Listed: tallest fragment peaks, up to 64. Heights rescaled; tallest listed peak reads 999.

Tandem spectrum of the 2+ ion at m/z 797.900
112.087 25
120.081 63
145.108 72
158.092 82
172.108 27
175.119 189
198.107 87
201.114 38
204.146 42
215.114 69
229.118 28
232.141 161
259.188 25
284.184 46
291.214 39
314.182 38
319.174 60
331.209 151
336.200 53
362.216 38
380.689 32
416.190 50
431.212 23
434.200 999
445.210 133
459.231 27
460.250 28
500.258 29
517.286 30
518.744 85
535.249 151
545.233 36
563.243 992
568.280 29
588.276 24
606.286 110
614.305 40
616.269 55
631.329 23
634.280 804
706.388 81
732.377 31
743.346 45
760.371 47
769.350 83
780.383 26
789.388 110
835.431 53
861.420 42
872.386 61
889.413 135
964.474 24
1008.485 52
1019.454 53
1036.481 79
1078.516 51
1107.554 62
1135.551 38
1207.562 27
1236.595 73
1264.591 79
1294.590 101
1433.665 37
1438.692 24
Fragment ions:
* 175.12 = y1 +R
* 232.14 = y2 +G
* 331.21 = y3 +V
* 460.25 = y4 +E
* 706.39 = y6 +FV
* 835.43 = y7 +E
* 964.47 = y8 +E
* 1078.52 = y9 +N
* 1207.56 = y10 +E
* 1294.59 = y11 +S
* 517.29 = b3 +[+144.1021]-RSE
* 631.33 = b4 +N
* 760.37 = b5 +E
* 889.41 = b6 +E
* 445.21 = b6²⁺
* 1036.48 = b7 +F
* 518.74 = b7²⁺
* 1135.55 = b8 +V
* 568.28 = b8²⁺
* 1264.59 = b9 +E
* 158.09 = y1-NH3
* 215.11 = y2-NH3
* 314.18 = y3-NH3
* 500.26 = b3-NH3
* 614.31 = b4-NH3
* 743.35 = b5-NH3
* 872.39 = b6-NH3
* 1019.45 = b7-NH3
* 732.38 = a5
* 861.42 = a6
* 1008.49 = a7
* 1107.55 = a8
* 1236.60 = a9
* 789.39 = prec-NH3²⁺
* 112.09 = imm. R-NH3
* 120.08 = imm. F
* 145.11 = intact tag
Matches:
  [+144.1021]-RSENEEFVEVGR | secure, 99%
PTMs: an iTRAQ 4-plex tag on the N-terminus; Molecular formula: C64[13C]3H107N20[15N]O24; Share of listed intensity explained: 39%; From protein: cAMP-dependent protein kinase type I-alpha regulatory subunit (Prkar1a, Q9DBC7); Neutral mass: 1593.785 Da; Stretches of unproven order: none

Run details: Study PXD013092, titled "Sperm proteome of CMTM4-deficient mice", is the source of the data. The sample comes from Mus musculus. Conditions of this sample: material: sperm; itraq mix: Cmtm4 knockout and wild type. The sample was digested using trypsin. Acquired on Q Exactive.